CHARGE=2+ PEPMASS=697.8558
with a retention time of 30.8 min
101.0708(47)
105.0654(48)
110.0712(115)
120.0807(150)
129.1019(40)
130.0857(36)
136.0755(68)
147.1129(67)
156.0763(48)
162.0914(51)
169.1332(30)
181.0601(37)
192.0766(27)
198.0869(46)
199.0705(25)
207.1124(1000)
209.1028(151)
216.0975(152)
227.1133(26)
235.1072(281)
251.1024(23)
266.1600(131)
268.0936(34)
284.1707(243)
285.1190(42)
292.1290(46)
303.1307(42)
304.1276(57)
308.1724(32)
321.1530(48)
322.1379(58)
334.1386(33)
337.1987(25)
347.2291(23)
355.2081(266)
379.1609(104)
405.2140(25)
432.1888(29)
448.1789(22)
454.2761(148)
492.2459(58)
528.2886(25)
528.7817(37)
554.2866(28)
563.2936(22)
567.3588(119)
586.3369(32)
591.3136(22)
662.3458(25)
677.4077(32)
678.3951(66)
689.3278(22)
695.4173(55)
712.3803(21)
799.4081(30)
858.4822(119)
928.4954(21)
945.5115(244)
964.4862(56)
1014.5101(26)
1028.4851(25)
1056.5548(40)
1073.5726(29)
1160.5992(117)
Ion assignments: y1 +K (147.1129) | y2 +H (284.1707) | y3 +A (355.2081) | y4 +V (454.2761) | y5 +L (567.3588) | y6 +Q (695.4173) | y7 +Y (858.4822) | y8 +S (945.5115) | y9 +Q (1073.5726) | y10 +S (1160.5992) | b2 +SF (235.1072) | b3 +S (322.1379) | y1-H2O (129.1019) | y1-NH3 (130.0857) | y2-H2O (266.1600) | y3-H2O (337.1987) | y6-NH3 (678.3951) | y9-H2O^2+ (528.2886) | b3-H2O (304.1276) | b4-H2O (432.1888) | a2 (207.1124) | internal SQ-H2O (198.0869) | internal AH (209.1028) | internal SQ (216.0975) | internal SY (251.1024) | internal SQS-H2O (285.1190) | internal YQ (292.1290) | internal SQS (303.1307) | internal VAH (308.1724) | internal QSY (379.1609) | internal YQL (405.2140) | internal SYQL (492.2459) | imm. Q (101.0708) | imm. H (110.0712) | imm. F (120.0807) | imm. Y (136.0755)
Rank 1: SFSQSYQLVAHK [very strong]
PTMs: none; Elemental formula: C63H95N17O19; Explained intensity: 83%; Precursor neutral mass: 1393.697 Da; Order not fixed by the main ion series: S1-F2

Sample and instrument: Conditions of this sample: run type: standard. The experiment used HCD for fragmentation. These are synthetic peptides, not a digest.